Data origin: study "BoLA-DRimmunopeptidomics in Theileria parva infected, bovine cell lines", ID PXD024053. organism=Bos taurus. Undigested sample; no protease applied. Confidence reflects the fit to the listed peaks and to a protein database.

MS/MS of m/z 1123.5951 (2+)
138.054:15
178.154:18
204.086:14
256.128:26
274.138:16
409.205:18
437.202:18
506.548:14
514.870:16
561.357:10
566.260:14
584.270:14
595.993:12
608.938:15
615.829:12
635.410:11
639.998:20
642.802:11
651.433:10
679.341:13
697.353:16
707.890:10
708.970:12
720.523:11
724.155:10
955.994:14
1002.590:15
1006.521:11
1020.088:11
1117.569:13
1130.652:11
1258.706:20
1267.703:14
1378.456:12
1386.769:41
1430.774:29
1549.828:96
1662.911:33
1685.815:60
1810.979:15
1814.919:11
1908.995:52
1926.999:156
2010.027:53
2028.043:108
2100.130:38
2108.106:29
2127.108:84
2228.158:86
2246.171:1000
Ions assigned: 561.357 [y5]; 1002.590 [y9]; 1130.652 [y10 +Q]; 1258.706 [y11 +Q]; 1386.769 [y12 +Q]; 1549.828 [y13 +Y]; 1662.911 [y14 +L]; 274.138 [b3 +TTA]; 437.202 [b4 +Y]; 584.270 [b5 +F]; 697.353 [b6 +L]; 1685.815 [b14]; 1926.999 [b16 +KL]; 2028.043 [b17 +T]; 2127.108 [b18 +V]; 256.128 [b3-H2O]; 566.260 [b5-H2O]; 679.341 [b6-H2O]; 1908.995 [b16-H2O]; 2010.027 [b17-H2O]; 409.205 [a4]; 2246.171 [precursor]
Possible sequences: {"TTAYFLYQQQGRLDKLTVT": "99%"}
Modified residues: none
Explained intensity: 79%
Backbone bonds with an ion: 12 of 18
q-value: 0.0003
Residues whose order the peaks leave open: T1-A3, G11-D14, K15-L16